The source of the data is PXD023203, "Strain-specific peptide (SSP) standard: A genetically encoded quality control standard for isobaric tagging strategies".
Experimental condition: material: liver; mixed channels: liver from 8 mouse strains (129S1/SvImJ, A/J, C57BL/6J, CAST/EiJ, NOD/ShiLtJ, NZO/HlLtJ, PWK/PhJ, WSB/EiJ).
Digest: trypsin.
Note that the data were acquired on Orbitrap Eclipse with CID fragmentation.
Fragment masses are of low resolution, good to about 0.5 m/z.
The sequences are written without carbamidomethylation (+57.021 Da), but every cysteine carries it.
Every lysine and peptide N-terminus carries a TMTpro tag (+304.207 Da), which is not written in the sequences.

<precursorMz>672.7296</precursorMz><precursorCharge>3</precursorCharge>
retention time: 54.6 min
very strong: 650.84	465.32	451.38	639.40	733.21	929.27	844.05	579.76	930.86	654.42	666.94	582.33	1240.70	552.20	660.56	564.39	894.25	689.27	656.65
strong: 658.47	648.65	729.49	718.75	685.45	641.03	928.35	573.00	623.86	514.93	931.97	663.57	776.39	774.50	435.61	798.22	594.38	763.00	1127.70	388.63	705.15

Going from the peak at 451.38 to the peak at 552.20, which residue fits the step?
Gap: 100.82 | Match: threonine (T) | Residue mass: 101.05

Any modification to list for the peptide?
Nope.

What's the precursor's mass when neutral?
In daltons, 2015.167, from (m/z − 1.00728) × 3.

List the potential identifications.
VNPQEGVVLHSTK
Confidence: very strong

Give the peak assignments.
451.38,y1+
465.32,b6++
514.93,b7++
552.20,y2+
564.39,b8++
573.00,y8++
639.40,y3+
666.94,parent-H2O+++
689.27,b10++
733.21,b11++
776.39,y4+
1127.70,b8+
1240.70,b9+